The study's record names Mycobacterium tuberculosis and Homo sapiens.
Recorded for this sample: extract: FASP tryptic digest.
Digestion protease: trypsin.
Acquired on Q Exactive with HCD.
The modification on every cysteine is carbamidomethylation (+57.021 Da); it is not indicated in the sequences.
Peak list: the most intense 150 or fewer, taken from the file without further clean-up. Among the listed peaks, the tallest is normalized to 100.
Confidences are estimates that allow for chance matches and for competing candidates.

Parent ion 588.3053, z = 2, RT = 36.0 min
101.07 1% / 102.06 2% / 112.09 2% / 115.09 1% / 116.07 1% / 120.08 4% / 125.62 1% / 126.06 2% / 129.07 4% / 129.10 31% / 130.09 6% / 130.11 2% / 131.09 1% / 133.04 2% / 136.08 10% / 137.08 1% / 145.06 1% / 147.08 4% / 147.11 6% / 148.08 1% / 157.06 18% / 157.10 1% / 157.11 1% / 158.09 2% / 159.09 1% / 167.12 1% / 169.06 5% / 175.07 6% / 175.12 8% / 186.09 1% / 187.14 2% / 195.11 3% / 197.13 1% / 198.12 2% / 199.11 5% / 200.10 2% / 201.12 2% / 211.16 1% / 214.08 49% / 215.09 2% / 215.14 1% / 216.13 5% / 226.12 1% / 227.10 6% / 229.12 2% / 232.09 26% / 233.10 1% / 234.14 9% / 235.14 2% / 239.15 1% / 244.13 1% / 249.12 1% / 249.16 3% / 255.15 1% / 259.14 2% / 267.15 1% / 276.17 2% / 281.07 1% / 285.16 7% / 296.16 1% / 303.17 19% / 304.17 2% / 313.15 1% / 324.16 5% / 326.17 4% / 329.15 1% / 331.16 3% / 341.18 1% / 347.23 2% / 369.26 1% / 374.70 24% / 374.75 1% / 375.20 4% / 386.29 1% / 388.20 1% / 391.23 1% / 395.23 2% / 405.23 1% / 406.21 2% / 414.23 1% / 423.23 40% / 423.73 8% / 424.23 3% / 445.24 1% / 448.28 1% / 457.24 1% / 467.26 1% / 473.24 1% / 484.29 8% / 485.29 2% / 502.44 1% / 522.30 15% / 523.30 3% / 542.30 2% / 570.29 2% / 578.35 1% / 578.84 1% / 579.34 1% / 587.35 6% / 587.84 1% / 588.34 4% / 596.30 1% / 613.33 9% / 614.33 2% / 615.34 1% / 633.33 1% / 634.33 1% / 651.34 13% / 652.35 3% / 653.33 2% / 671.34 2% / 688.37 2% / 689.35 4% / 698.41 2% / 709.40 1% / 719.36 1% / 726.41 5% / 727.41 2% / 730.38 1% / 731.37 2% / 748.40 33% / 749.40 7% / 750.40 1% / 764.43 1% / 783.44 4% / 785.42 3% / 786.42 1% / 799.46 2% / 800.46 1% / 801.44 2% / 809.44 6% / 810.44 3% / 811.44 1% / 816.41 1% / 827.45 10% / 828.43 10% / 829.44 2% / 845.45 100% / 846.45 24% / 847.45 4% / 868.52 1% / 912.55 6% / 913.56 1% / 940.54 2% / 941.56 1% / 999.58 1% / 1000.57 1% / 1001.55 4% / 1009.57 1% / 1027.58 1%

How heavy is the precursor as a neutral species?
(m/z − 1.00728) × 2 = 1174.596 Da.

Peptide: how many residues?
11 residues long.

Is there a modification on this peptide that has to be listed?
No.

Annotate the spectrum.
175.12 = y1, 276.17 = y2, 522.30 = y4, 651.34 = y5, 748.40 = y6, 374.70 = y6^2, 845.45 = y7, 1001.55 = y9, 175.07 = b2, 232.09 = b3, 331.16 = b4, 157.11 = y1-18, 158.09 = y1-17, 259.14 = y2-17, 406.21 = y3-17, 633.33 = y5-18, 731.37 = y6-17, 828.43 = y7-17, 157.06 = b2-18, 214.08 = b3-18, 313.15 = b4-18, 147.08 = a2, 303.17 = a4, 129.10 = int. GV-28, 145.06 = int. SG, 157.10 = int. GV, 167.12 = int. PP-28, 195.11 = int. PP, 197.13 = int. VP, 199.11 = int. PE-28, 201.12 = int. EV-28, 226.12 = int. SGV-18, 227.10 = int. PE, 229.12 = int. EV, 244.13 = int. SGV, 249.12 = int. FT, 324.16 = int. PPE, 326.17 = int. PEV, 473.24 = int. PEVF, 570.29 = int. PPEVF, 102.06 = imm(E), 112.09 = imm(R-17), 120.08 = imm(F), 130.11 = int. GV-28 isotope, 215.09 = b3-18 isotope, 233.10 = b3 isotope, 304.17 = a4 isotope, 375.20 = y6^2 isotope, 523.30 = y4 isotope, 652.35 = y5 isotope, 749.40 = y6 isotope, 750.40 = y6 2nd isotope, 829.44 = y7-17 isotope, 846.45 = y7 isotope, 847.45 = y7 2nd isotope

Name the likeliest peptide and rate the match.
SSGVPPEVFTR [99%]
Likely also present: RVLDELTLSK (2+, m/z 587.34): 147.11 = y1, 234.14 = y2, 347.23 = y3, 369.26 = b3, 448.28 = y4, 484.29 = b4, 613.33 = b5, 726.41 = b6, 827.45 = b7, 940.54 = b8, 1027.58 = b9